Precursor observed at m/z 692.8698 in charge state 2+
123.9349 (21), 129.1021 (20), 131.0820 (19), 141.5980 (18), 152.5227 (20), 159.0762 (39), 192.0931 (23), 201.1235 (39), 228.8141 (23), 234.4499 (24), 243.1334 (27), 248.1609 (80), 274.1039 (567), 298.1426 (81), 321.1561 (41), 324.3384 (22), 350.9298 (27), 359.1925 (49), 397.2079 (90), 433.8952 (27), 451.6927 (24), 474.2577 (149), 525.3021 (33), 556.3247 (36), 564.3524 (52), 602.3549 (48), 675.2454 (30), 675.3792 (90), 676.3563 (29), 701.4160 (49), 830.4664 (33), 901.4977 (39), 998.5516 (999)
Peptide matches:
- SADLPAEVKPETK	99%
Calculated monoisotopic mass: 1383.7246 Da; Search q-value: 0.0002
Identified fragments:
ion	m/z
y2	248.1609
y4	474.2577
y5	602.3549
y6	701.4160
y7	830.4664
y8	901.4977
y9	998.5516
y10 2+	556.3247
b2	159.0762
b3	274.1039
y1-H2O	129.1021
y3-H2O	359.1925
a2	131.0820
int PAE	298.1426
int ADLP	397.2079
int PAEVK	525.3021

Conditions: The study's record names Spodoptera frugiperda and Trichoplusia ni. Recorded for this sample: strain: High Five; material: cells; extract: tryptic peptides, high pH reversed-phase prefractionated; method: MaxQuant Andromeda peak list, HCD FTMS. Protein digestion was performed with trypsin. These are deconvoluted peaks, so an ion of higher charge, the precursor included, can appear at its 1+ m/z.